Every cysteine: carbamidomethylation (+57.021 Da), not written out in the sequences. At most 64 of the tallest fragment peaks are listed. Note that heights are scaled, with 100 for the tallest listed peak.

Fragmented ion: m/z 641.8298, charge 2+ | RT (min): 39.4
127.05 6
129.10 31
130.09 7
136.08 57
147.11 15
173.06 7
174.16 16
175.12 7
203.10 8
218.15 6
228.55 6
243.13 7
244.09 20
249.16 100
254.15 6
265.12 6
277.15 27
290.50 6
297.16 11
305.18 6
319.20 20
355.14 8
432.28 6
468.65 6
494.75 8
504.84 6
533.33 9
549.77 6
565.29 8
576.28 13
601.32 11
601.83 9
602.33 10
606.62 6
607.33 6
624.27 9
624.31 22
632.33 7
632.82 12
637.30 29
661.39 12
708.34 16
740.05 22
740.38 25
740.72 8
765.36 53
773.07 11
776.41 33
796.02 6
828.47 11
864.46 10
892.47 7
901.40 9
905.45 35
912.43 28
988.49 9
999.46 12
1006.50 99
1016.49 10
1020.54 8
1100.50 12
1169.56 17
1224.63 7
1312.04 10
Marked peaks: y1 +K (147.11); y2 +A (218.15); y3 +T (319.20); y4 +I (432.28); y5 +T (533.33); y6 +Q (661.39); y7 +D (776.41); y8 +E (905.45); y9 +T (1006.50); y10 +Y (1169.56); b2 +LY (277.15); y1-H2O (129.10); y1-NH3 (130.09); y9-H2O (988.49); y9-H2O^2 (494.75); y10-H2O^2 (576.28); a2 (249.16); precursor-H2O^2 (632.82); internal DQ (244.09); internal YT (265.12); imm Y (136.08)
Call: LYTEDQTITAK, 99%
Mods: none
Calculated monoisotopic mass: 1281.6452 Da
Cleavages seen: 10 of 10
Residues the ladder does not order: none

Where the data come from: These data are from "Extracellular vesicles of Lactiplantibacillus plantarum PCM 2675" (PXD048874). The sample: organism: Lactiplantibacillus plantarum; strain: PCM 2675; material: extracellular vesicles; medium: MRS agar. Proteolysis was carried out with trypsin. Run on Q Exactive HF.